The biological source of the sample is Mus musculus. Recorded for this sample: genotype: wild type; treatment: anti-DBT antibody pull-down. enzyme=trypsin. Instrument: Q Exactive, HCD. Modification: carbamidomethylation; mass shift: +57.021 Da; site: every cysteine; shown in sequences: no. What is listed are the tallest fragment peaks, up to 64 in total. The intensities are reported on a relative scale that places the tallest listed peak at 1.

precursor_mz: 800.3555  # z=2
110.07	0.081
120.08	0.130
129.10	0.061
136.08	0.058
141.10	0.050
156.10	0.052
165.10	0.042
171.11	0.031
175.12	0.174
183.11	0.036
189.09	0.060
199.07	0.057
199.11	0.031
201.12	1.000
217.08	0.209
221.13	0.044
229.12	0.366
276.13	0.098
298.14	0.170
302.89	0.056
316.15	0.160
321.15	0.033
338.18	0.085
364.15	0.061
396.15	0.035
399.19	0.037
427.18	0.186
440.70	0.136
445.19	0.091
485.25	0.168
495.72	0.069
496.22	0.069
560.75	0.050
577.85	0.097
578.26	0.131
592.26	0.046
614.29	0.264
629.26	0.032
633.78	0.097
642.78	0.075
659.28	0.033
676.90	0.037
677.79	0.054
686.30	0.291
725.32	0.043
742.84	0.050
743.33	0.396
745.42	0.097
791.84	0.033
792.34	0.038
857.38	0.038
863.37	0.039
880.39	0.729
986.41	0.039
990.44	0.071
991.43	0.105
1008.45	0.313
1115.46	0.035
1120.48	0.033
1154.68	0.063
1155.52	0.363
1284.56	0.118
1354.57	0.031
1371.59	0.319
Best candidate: DISEFQHEEFYR, 99%
Modified residues: none; Molecular formula: C72H98N18O24; Precursor mass error: -2.3 ppm; Explained intensity: 89%; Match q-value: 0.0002; Taxon: Mus musculus; Order taken from the database: none
Fragment annotation:
110.07	0.081 [imm H]
120.08	0.130 [imm F]
129.10	0.061 [n/a]
136.08	0.058 [imm Y]
141.10	0.050 [n/a]
156.10	0.052 [n/a]
165.10	0.042 [n/a]
171.11	0.031 [n/a]
175.12	0.174 [y1]
183.11	0.036 [n/a]
189.09	0.060 [int. SE-CO]
199.07	0.057 [int. SE-H2O]
199.11	0.031 [n/a]
201.12	1.000 [a2]
217.08	0.209 [int. SE]
221.13	0.044 [n/a]
229.12	0.366 [b2]
276.13	0.098 [int. FQ]
298.14	0.170 [b3-H2O]
302.89	0.056 [n/a]
316.15	0.160 [b3]
321.15	0.033 [y2-NH3]
338.18	0.085 [y2]
364.15	0.061 [int. SEF]
396.15	0.035 [int. HEE]
399.19	0.037 [n/a]
427.18	0.186 [b4-H2O]
440.70	0.136 [y6^2]
445.19	0.091 [b4]
485.25	0.168 [y3]
495.72	0.069 [y7-H2O^2]
496.22	0.069 [y7-NH3^2]
560.75	0.050 [n/a]
577.85	0.097 [n/a]
578.26	0.131 [y8^2]
592.26	0.046 [b5]
614.29	0.264 [y4]
629.26	0.032 [n/a]
633.78	0.097 [y9-H2O^2]
642.78	0.075 [y9^2]
659.28	0.033 [n/a]
676.90	0.037 [n/a]
677.79	0.054 [y10-NH3^2]
686.30	0.291 [y10^2]
725.32	0.043 [y5-H2O]
742.84	0.050 [y11^2]
743.33	0.396 [y5]
745.42	0.097 [n/a]
791.84	0.033 [precursor-NH3^2]
792.34	0.038 [precursor-NH3^2 M+1]
857.38	0.038 [b7]
863.37	0.039 [y6-NH3]
880.39	0.729 [y6]
986.41	0.039 [b8]
990.44	0.071 [y7-H2O]
991.43	0.105 [y7-NH3]
1008.45	0.313 [y7]
1115.46	0.035 [b9]
1120.48	0.033 [n/a]
1154.68	0.063 [n/a]
1155.52	0.363 [y8]
1284.56	0.118 [y9]
1354.57	0.031 [y10-NH3]
1371.59	0.319 [y10]